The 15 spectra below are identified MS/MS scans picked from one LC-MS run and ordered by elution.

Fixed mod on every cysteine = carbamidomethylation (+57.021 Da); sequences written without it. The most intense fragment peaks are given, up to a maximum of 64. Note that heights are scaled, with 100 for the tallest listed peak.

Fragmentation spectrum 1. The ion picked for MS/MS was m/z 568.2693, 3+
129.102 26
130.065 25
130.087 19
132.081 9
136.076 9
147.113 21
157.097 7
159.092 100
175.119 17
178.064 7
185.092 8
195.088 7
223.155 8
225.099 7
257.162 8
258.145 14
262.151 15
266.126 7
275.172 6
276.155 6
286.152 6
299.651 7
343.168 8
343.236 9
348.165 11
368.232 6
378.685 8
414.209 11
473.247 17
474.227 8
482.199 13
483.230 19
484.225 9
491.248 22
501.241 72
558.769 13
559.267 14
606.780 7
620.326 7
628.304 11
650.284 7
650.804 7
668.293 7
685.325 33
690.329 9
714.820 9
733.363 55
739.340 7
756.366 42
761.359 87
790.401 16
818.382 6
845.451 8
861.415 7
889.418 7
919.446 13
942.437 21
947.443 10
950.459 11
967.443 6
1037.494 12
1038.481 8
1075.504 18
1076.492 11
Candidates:
* REQSPYWAGHSEQK | very high, 99%
Bonds covered: 11 of 13
What each peak is: y1 +K 147.113, y2 +Q 275.172, y4 +SE 491.248, y5 +H 628.304, y6 +G 685.325, y6^2+ 343.168, y7 +A 756.366, y7^2+ 378.685, y8 +W 942.437, b2 +RE 286.152, b3 +Q 414.209, b4 +S 501.241, b5^2+ +P 299.651, b6 +Y 761.359, b7 +W 947.443, b7^2+ 474.227, b9 +AG 1075.504, b10^2+ +H 606.780, b12^2+ +SE 714.820, y1-H2O 129.102, y1-NH3 130.087, y2-H2O 257.162, y2-NH3 258.145, y6-NH3 668.293, y7-NH3 739.340, b4-H2O 483.230, a4 473.247, a6 733.363, a7 919.446, internal SP-CO 157.097, internal SP 185.092, internal GH 195.088, internal HS 225.099, internal AGH 266.126, internal HSEQ 482.199, imm. Y 136.076, imm. W 159.092

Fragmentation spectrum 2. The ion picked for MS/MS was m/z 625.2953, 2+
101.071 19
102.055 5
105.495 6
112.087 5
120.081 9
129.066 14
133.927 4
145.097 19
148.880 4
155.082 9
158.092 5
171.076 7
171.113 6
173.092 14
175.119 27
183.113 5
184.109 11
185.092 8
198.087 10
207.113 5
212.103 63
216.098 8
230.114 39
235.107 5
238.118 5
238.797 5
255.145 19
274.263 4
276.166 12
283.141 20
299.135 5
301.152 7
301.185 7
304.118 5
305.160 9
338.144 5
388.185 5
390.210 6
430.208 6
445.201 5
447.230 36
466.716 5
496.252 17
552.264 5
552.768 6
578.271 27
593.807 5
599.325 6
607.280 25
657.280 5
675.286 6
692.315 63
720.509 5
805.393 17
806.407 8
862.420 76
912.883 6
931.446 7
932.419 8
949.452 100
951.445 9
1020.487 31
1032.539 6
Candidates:
* QTASALDCDLR | high, 90%
Bonds covered: 4 of 10
What each peak is: y1 +R 175.119, y7 862.420, y8 +S 949.452, y9 +A 1020.487, b2 +QT 230.114, b3 +A 301.152, b4 +S 388.185, y1-NH3 158.092, y8-H2O 931.446, y8-NH3 932.419, y8-NH3^2+ 466.716, y10-H2O^2+ 552.264, y10-NH3^2+ 552.768, b2-H2O 212.103, b3-H2O 283.141, a1 101.071, internal TA-CO 145.097, internal TA-H2O 155.082, internal TA 173.092, imm. R-NH3 112.087

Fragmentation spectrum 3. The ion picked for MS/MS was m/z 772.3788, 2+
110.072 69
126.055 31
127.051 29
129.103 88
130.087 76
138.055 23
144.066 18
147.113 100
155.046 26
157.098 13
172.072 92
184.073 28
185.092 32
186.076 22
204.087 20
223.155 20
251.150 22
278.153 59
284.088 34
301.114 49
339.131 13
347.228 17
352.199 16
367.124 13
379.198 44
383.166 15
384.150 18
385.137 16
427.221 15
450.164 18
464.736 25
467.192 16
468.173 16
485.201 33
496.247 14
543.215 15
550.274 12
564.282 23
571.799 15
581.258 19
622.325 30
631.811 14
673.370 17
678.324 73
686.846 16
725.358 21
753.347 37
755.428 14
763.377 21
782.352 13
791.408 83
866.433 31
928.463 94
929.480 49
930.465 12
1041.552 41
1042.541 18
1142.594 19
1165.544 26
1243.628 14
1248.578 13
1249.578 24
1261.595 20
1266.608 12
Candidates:
* GNETTLHINNATMK | very high, 99%
Bonds covered: 11 of 13
What each peak is: y1 +K 147.113, y2 +M 278.153, y3 +T 379.198, y5 +NA 564.282, y6 +N 678.324, y7 +I 791.408, y8 +H 928.463, y8^2+ 464.736, y9 +L 1041.552, y10 +T 1142.594, y10^2+ 571.799, y11 +T 1243.628, y11^2+ 622.325, y12^2+ +E 686.846, b2 +GN 172.072, b3 +E 301.114, b7 753.347, b8 +I 866.433, b11 +NNA 1165.544, b12 +T 1266.608, y1-H2O 129.103, y1-NH3 130.087, b2-NH3 155.046, b3-NH3 284.088, b4-H2O 384.150, b4-NH3 385.137, b5-H2O 485.201, b12-H2O 1248.578, b12-NH3 1249.578, a7 725.358, prec-H2O^2+ 763.377, internal LH-CO 223.155, internal LH 251.150, internal TLH 352.199, imm. H 110.072

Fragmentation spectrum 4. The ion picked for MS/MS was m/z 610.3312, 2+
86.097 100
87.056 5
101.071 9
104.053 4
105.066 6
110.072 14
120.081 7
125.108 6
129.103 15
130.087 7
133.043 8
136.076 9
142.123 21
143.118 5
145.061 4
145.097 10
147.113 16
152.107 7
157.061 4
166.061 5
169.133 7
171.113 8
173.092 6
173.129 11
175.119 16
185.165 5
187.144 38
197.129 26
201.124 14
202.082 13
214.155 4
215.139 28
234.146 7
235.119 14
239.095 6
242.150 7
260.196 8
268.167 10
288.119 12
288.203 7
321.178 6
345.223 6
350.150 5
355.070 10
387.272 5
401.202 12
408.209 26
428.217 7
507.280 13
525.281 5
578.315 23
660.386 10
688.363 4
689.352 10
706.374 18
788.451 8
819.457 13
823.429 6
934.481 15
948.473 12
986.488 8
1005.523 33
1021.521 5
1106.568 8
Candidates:
* LTADIQAVSSSK | very high, 99%
Bonds covered: 11 of 11
What each peak is: y1 +K 147.113, y2 +S 234.146, y3 +S 321.178, y4 +S 408.209, y5 +V 507.280, y6 +A 578.315, y7 +Q 706.374, y8 +I 819.457, y9 +D 934.481, y10 +A 1005.523, y11 +T 1106.568, b2 +LT 215.139, b4 +AD 401.202, y1-H2O 129.103, y1-NH3 130.087, y7-H2O 688.363, y7-NH3 689.352, b2-H2O 197.129, b3-H2O 268.167, a2 187.144, internal AV-CO 143.118, internal TA-CO 145.097, internal AV 171.113, internal TA 173.092, internal IQ-CO 214.155, internal IQ 242.150, internal TAD 288.119, internal ADIQ 428.217, imm. L/I 86.097, imm. Q 101.071

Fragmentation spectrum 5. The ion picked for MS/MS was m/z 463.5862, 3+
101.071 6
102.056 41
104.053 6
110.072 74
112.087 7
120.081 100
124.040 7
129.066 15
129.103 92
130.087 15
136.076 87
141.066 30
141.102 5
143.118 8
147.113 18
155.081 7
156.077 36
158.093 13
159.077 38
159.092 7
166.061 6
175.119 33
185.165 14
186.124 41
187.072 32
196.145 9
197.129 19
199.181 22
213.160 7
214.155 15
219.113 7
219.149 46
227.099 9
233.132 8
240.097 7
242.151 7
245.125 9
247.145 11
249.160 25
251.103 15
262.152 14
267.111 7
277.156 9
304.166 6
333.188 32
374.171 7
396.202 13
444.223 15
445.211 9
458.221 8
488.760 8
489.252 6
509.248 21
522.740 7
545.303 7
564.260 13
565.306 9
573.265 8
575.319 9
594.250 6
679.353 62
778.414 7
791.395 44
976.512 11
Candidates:
* GELIGKPEFAAEK | very high, 99%
Bonds covered: 5 of 12
What each peak is: y1 +K 147.113, y7 791.395, y7^2+ 396.202, y9 +GK 976.512, y9^2+ 488.760, y10^2+ +I 545.303, b2 +GE 187.072, y1-H2O 129.103, y1-NH3 130.087, a2 159.077, internal PEF 374.171, internal PEFA 445.211, imm. E 102.056, imm. F 120.081

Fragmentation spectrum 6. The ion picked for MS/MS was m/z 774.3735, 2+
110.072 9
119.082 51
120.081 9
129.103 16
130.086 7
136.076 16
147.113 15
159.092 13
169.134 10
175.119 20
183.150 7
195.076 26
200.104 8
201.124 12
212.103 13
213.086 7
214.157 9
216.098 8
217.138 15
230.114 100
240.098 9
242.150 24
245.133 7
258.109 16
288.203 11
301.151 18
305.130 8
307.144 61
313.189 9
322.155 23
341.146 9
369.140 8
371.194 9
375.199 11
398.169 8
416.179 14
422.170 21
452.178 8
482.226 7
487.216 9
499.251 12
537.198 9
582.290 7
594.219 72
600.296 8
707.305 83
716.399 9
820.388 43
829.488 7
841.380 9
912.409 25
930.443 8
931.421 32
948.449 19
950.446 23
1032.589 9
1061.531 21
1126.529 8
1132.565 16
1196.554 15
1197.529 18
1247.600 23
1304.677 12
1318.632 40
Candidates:
* TQADALQILGDDCK | very high, 99%
Bonds covered: 12 of 13
What each peak is: y1 +K 147.113, y2 +C 307.144, y3 +D 422.170, y4 +D 537.198, y5 +G 594.219, y6 +L 707.305, y7 +I 820.388, y8 +Q 948.449, y9 +L 1061.531, y10 +A 1132.565, y11 +D 1247.600, y12 +A 1318.632, b2 +TQ 230.114, b3 +A 301.151, b4 +D 416.179, b5 +A 487.216, b6 +L 600.296, y1-H2O 129.103, y1-NH3 130.086, y8-H2O 930.443, y8-NH3 931.421, b2-H2O 212.103, b2-NH3 213.086, b4-H2O 398.169, b6-H2O 582.290, internal QA 200.104, internal LQ-CO 214.157, internal LQ 242.150, internal ADA 258.109, internal ALQ 313.189, internal ADAL 371.194

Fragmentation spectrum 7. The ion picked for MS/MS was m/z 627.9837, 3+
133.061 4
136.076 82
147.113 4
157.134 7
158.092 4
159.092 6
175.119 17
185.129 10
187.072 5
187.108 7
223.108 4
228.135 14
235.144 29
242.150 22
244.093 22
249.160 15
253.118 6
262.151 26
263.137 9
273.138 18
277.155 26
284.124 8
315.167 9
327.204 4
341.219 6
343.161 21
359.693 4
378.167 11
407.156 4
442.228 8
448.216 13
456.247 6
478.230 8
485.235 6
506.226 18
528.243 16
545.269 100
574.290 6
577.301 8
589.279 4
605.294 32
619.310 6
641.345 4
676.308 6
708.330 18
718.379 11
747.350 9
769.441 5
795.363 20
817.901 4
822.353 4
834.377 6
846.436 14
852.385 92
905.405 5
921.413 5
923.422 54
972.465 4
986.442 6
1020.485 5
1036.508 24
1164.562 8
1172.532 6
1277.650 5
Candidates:
* VYDAGVIQLAGSYPGESR | very high, 99%
Bonds covered: 14 of 17
What each peak is: y1 +R 175.119, y2 +S 262.151, y4 +GE 448.216, y5 +P 545.269, y5^2+ 273.138, y6 +Y 708.330, y7 +S 795.363, y8 +G 852.385, y9 +A 923.422, y10 +L 1036.508, y11 +Q 1164.562, y12 +I 1277.650, b2 +VY 263.137, b3 +D 378.167, b5 +AG 506.226, b6 +V 605.294, b7 +I 718.379, b8 +Q 846.436, y1-NH3 158.092, y5-NH3 528.243, y8-H2O 834.377, y9-H2O 905.405, a2 235.144, a5 478.230, a6 577.301, internal LA-CO 157.134, internal LA 185.129, internal DA 187.072, internal AGV 228.135, internal IQ 242.150, internal DAG 244.093, internal PGE 284.124, internal VIQ 341.219, internal DAGV 343.161, internal YDAG 407.156, imm. Y 136.076

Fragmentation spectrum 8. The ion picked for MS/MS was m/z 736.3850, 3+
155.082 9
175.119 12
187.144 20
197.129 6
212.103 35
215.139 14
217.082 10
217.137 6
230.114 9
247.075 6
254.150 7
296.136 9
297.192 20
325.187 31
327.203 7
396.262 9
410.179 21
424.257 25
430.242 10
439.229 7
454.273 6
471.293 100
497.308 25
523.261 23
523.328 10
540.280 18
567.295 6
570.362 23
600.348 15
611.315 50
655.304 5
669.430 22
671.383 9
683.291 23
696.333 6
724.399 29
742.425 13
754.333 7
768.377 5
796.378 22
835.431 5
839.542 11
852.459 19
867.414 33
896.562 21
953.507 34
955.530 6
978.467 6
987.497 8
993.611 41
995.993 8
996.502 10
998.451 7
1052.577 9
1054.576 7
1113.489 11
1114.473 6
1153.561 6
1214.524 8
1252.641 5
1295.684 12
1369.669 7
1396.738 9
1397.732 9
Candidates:
* ASHNICLAMDTPGGLVVPNIK | very high, 99%
Bonds covered: 14 of 20
What each peak is: y4 471.293, y5 +V 570.362, y6 +V 669.430, y8 +GL 839.542, y9 +G 896.562, y10 +P 993.611, y10^2+ 497.308, b3 +ASH 296.136, b4 +N 410.179, b5 +I 523.261, b6 +C 683.291, b7 +L 796.378, b8 +A 867.414, b9 +M 998.451, b10 +D 1113.489, b11 +T 1214.524, internal PG 155.082, internal VP 197.129, internal PN 212.103, internal DT 217.082, internal MD 247.075, internal PNI 325.187, internal GGLV 327.203, internal VPNI 424.257, internal PGGLVV 523.328
Likely interfering peptide: LTGTLEGHTGWVTQIATYTR/3 at m/z 735.72, with y1 175.119, b2 215.139, y3 439.229, y4 540.280, y5 611.315, y6 724.399, y7 852.459, y8 953.507, y9 1052.577, b11 1153.561, b12 1252.641, y11 1295.684

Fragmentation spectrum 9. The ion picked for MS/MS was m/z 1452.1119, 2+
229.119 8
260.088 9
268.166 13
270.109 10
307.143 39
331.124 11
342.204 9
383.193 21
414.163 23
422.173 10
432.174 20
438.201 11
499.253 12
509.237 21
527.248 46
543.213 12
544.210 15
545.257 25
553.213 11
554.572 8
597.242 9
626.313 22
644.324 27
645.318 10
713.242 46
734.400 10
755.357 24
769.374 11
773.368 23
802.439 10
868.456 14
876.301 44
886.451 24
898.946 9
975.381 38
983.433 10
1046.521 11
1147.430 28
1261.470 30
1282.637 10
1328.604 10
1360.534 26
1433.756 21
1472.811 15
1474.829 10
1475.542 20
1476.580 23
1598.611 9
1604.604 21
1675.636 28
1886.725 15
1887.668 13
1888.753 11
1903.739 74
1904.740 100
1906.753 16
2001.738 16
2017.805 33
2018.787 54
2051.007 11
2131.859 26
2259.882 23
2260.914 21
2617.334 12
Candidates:
* GSDATLVEINPMAEDVNGDVYCMDCK | very high, 99%
Bonds covered: 20 of 25
What each peak is: y2 +CK 307.143, y3 +D 422.173, y4 +M 553.213, y5 +C 713.242, y6 +Y 876.301, y7 +V 975.381, y9 +GD 1147.430, y10 +N 1261.470, y11 +V 1360.534, y12 +D 1475.542, y13 +E 1604.604, y14 +A 1675.636, y16 +PM 1903.739, y17 +N 2017.805, y19 +EI 2259.882, b3 +GSD 260.088, b4 +A 331.124, b5 +T 432.174, b6 +L 545.257, b7 +V 644.324, b8 +E 773.368, b9 +I 886.451, y16-NH3 1886.725, b5-H2O 414.163, b6-H2O 527.248, b7-H2O 626.313, b8-H2O 755.357, b9-H2O 868.456, internal VE 229.119, internal LVE 342.204, internal PMAED 544.210, y16 M+1 1904.740

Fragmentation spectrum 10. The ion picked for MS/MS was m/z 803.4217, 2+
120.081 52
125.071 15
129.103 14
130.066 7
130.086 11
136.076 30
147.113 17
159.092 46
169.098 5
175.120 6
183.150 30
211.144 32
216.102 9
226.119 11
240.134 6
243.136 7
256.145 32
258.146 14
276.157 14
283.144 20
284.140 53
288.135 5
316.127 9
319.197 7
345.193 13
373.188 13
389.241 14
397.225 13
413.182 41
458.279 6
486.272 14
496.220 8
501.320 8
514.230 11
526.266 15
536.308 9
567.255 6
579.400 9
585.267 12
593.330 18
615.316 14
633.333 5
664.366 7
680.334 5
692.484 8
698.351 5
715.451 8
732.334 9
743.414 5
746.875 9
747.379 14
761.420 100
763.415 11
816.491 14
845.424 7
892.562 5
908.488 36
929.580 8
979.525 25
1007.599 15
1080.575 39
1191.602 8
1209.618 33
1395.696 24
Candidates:
* LPWETAFPAGFLEK | very high, 99%
Bonds covered: 13 of 13
What each peak is: y1 +K 147.113, y2 +E 276.157, y3 +L 389.241, y4 +F 536.308, y5 +G 593.330, y6 +A 664.366, y7 +P 761.420, y8 +F 908.488, y9 +A 979.525, y10 +T 1080.575, y11 +E 1209.618, y12 +W 1395.696, y13^2+ +P 746.875, b2 +LP 211.144, b3 +W 397.225, b4 +E 526.266, b6 +TA 698.351, b7 +F 845.424, y1-H2O 129.103, y1-NH3 130.086, y2-H2O 258.146, y7-H2O 743.414, y11-H2O 1191.602, a2 183.150, internal PA 169.098, internal PAG 226.119, internal LE 243.136, internal PW-CO 256.145, internal PW 284.140, internal WE-CO 288.135, internal WE 316.127, internal FPAG 373.188, internal PWE 413.182, internal PAGFL 486.272, internal PWET 514.230, internal PWETA 585.267, internal PAGFLE 615.316, internal PWETAF 732.334, imm. F 120.081, imm. W 159.092, y13^2+ M+1 747.379

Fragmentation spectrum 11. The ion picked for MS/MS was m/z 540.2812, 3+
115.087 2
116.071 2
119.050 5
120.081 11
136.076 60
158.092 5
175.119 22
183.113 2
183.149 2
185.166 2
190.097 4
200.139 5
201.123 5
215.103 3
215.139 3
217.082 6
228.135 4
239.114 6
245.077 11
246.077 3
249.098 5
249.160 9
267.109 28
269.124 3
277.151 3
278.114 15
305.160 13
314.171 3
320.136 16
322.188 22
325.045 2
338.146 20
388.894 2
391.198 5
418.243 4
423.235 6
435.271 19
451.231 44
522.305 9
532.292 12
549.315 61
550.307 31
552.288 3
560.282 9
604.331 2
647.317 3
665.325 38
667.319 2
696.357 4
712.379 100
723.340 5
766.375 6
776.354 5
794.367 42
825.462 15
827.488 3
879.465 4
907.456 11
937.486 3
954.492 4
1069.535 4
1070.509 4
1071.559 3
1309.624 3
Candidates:
* HEALVDELYNLFR | very high, 99%
Bonds covered: 11 of 12
What each peak is: y1 +R 175.119, y2 +F 322.188, y3 +L 435.271, y4 +N 549.315, y5 +Y 712.379, y6 +L 825.462, y8 +DE 1069.535, b2 +HE 267.109, b3 +A 338.146, b4 +L 451.231, b6 +VD 665.325, b7 +E 794.367, b8 +L 907.456, b9 +Y 1070.509, y1-NH3 158.092, y2-NH3 305.160, y3-NH3 418.243, y7-NH3 937.486, b2-H2O 249.098, b3-H2O 320.136, b5-H2O 532.292, b6-H2O 647.317, b7-H2O 776.354, a2 239.114, a4 423.235, a7 766.375, internal NL-CO 200.139, internal VD 215.103, internal DE-CO 217.082, internal NL 228.135, internal DE 245.077, internal YN 278.114, internal EAL 314.171, internal LYN 391.198, imm. F 120.081, imm. Y 136.076

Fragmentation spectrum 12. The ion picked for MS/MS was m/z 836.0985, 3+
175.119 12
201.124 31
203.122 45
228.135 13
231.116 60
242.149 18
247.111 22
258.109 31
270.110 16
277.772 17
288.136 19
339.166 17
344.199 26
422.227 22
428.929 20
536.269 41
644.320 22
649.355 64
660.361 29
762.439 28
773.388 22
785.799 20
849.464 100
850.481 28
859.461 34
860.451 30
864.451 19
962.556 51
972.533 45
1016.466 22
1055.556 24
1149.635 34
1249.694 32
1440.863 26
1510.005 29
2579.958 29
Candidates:
* VMLAADTAQDLQTWLSLINSTSK | very high, 99%
Bonds covered: 11 of 22
What each peak is: y4 422.227, y5 +N 536.269, y6 +I 649.355, y7 +L 762.439, y8 +S 849.464, y9 +L 962.556, y11 +TW 1249.694, b2 +VM 231.116, b3 +L 344.199, b8 773.388, b10 +QD 1016.466, a2 203.122, internal LS 201.124, internal IN 228.135, internal LQ 242.149, internal AAD 258.109, internal TW 288.136

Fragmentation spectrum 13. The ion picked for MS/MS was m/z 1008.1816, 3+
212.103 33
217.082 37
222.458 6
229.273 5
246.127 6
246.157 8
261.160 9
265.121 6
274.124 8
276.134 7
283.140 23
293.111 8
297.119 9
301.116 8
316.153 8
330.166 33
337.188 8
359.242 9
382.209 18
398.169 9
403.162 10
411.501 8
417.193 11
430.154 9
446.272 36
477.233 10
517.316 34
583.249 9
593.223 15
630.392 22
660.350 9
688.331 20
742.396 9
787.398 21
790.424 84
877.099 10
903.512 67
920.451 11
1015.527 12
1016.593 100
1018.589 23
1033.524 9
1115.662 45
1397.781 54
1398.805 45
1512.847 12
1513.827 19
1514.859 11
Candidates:
* SELFQTVDLYEGQDPNAVLICLASLAR | very high, 99%
Bonds covered: 16 of 26
What each peak is: y2 +AR 246.157, y3 +L 359.242, y4 +S 446.272, y5 +A 517.316, y6 +L 630.392, y7 +C 790.424, y8 +I 903.512, y9 +L 1016.593, y10 +V 1115.662, y13 +PNA 1397.781, y14 +D 1512.847, b2 +SE 217.082, b3 +L 330.166, b4 +F 477.233, b8 920.451, b9 +L 1033.524, b6-H2O 688.331, b7-H2O 787.398, b9-H2O 1015.527, internal PN 212.103, internal IC-CO 246.127, internal LF 261.160, internal YE-CO 265.121, internal IC 274.124, internal FQ 276.134, internal PNA 283.140, internal YE 293.111, internal GQD 301.116, internal TVD 316.153, internal PNAV 382.209, internal GQDP 398.169

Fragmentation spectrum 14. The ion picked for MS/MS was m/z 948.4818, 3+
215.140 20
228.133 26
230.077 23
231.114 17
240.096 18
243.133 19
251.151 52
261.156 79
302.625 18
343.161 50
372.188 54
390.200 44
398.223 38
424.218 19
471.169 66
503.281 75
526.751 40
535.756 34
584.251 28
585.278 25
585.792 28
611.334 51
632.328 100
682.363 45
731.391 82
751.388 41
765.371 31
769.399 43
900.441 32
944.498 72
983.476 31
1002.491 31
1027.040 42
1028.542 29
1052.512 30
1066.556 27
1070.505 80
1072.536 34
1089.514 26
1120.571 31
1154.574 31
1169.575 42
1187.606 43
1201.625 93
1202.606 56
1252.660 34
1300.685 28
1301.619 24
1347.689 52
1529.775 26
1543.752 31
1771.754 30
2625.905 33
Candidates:
* LHFNVASMTSVLNDIEQNVVELENK | very high, 99%
Bonds covered: 16 of 24
What each peak is: y2 +NK 261.156, y3 +E 390.200, y4 +L 503.281, y5 +E 632.328, y6 +V 731.391, y8 +NV 944.498, y10 +EQ 1201.625, y13 +NDI 1543.752, b2 +LH 251.151, b3 +F 398.223, b5 +NV 611.334, b6 +A 682.363, b7 +S 769.399, b8 +M 900.441, b11 +TSV 1187.606, b12 +L 1300.685, b14^2+ +ND 765.371, y3-H2O 372.188, y19-H2O^2+ 1072.536, b7-H2O 751.388, b9-H2O 983.476, b10-H2O 1070.505, b10-H2O^2+ 535.756, b11-H2O 1169.575, b11-NH3^2+ 585.792, internal IE-CO 215.140, internal LN 228.133, internal ND 230.077, internal IE 243.133, internal LND 343.161

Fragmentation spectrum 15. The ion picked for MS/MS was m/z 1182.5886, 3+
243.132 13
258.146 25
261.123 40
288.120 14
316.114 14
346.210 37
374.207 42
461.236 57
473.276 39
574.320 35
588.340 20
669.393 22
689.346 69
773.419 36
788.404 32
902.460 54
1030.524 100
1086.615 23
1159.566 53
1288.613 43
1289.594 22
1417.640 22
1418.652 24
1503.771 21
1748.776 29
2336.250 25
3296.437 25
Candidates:
* TLPYLVSNVVELLDLEDNTEEEGANVDLDAQK | high, 90%
Bonds covered: 12 of 31
What each peak is: y3 +AQK 346.210, y4 +D 461.236, y5 +L 574.320, y6 +D 689.346, y7 +V 788.404, y8 +N 902.460, y10 +GA 1030.524, y11 +E 1159.566, y12 +E 1288.613, y13 +E 1417.640, b5 588.340, b10 1086.615, y2-NH3 258.146, b6-H2O 669.393, internal EL 243.132, internal PY 261.123, internal EEG 316.114, internal LPY 374.207, internal PYLV 473.276, y13 M+1 1418.652

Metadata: The peptides come from proteins digested with trypsin. MS2 fragmentation method: HCD.